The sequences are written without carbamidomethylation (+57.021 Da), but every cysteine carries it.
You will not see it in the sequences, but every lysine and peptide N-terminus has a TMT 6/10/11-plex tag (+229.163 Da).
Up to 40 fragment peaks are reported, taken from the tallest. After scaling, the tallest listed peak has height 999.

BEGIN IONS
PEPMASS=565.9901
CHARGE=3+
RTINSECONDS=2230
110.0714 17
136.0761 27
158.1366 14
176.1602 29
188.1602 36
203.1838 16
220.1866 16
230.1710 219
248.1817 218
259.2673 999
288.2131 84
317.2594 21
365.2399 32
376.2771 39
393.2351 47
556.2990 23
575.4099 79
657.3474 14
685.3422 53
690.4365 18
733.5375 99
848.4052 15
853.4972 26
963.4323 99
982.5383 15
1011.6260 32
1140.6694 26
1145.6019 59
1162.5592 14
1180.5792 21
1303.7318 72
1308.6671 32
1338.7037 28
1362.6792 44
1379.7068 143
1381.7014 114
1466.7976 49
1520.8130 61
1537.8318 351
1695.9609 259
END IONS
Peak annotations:
136.0761: Y immonium
230.1710: whole tag
365.2399: a1
376.2771: y1
393.2351: b1
556.2990: b2
657.3474: a3
685.3422: b3
733.5375: y2
848.4052: b4
963.4323: b5
1011.6260: y4
1140.6694: y5
1303.7318: y6
1695.9609: prec
Possible sequences: {"YYEYDKK": "99%"}
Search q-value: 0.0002 | Protein: Spore coat protein C (cotC, P07790) | Protein's organism: Bacillus subtilis | Order taken from the database: none

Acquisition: The sample was taken from Bacillus subtilis PY79. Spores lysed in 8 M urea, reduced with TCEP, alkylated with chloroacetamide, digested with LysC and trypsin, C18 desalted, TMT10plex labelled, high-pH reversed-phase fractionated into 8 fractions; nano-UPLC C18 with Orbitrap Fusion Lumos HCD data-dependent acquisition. Recorded for this sample: strain: PY79; material: mature spores; extract: high pH reversed-phase peptide fraction; fraction: 8. The digest was prepared with trypsin.